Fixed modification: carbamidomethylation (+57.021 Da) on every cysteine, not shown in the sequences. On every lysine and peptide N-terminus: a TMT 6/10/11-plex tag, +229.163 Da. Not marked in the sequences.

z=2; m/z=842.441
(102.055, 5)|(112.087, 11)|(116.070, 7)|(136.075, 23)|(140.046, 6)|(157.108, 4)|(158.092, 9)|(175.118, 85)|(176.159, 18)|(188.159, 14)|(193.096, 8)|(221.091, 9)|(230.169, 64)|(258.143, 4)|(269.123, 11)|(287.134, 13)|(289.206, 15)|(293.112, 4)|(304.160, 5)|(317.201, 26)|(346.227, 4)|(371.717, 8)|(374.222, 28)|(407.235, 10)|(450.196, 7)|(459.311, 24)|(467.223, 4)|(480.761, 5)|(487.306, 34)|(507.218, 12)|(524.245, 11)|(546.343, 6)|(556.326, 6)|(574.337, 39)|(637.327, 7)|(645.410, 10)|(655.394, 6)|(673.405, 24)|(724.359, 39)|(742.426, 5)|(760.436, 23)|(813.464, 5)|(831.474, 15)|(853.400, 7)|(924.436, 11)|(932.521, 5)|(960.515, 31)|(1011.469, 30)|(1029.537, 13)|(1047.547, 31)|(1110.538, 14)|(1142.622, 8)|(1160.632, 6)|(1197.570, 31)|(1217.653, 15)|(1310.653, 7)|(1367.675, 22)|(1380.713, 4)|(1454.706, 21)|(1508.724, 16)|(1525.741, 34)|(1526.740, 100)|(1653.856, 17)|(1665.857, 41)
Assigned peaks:
175.118,y1
230.169,cleaved tag
724.359,y6
960.515,b6
1047.547,b7
136.075,Imm-Y
1217.653,b9
287.134,y2-NH3
1029.537,b7-H2O
112.087,Imm-R-NH3
158.092,y1-NH3
450.196,y3-NH3
637.327,y5
932.521,a6
304.160,y2
102.055,Imm-E
480.761,b6++
1380.713,b10
467.223,y3
258.143,int. SGI
157.108,y1-H2O
Shortlist:
  GRPM(diox)RTSGIYER (unlikely, 35%)
Observed mass: 1682.867 Da

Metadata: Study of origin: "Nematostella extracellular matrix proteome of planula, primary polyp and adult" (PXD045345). Sample from Nematostella vectensis. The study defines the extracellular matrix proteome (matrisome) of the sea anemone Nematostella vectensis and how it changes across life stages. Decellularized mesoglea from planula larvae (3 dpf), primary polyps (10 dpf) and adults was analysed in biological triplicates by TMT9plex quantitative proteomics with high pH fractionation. Recorded for this sample: material: decellularized mesoglea (extracellular matrix). Enzymatic digestion was performed using trypsin. The experiment used Q Exactive as its mass spectrometer.